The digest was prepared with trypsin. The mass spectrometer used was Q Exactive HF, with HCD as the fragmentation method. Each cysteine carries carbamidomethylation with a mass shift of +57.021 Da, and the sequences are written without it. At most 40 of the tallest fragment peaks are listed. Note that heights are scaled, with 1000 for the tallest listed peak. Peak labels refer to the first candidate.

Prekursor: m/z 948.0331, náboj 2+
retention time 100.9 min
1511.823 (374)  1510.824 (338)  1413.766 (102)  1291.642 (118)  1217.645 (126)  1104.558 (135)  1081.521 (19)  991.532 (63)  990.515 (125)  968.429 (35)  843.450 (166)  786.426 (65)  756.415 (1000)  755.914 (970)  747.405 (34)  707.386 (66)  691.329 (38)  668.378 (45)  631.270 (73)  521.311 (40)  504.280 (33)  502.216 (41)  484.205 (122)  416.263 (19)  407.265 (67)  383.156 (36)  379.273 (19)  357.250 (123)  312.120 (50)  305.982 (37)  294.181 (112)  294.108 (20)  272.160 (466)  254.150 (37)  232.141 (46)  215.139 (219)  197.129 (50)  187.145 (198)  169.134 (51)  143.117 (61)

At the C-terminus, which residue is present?
Arginine (R)

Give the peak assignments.
232.141: y2 | 416.263: y4 | 786.426: y7 | 843.450: y8 | 990.515: y9 | 1104.558: y10 | 1217.645: y11 | 1413.766: y13 | 707.386: y13^2 | 1510.824: y14 | 755.914: y14^2 | 215.139: b2 | 272.160: b3 | 747.405: y14-17^2 | 197.129: b2-18 | 254.150: b3-18 | 187.145: a2 | 294.181: int(PPV) | 407.265: int(IPPV) | 521.311: int(PPVLN) | 668.378: int(PPVLNF) | 756.415: y14^2 13C | 1511.823: y14 13C

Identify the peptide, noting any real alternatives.
TLGIPPVLNFGPCLAIGR
Posterior probability: 0.99

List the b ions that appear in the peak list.
b2 and b3.

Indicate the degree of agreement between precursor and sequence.
m/z (calc) = 948.0322; error = +0.9 ppm.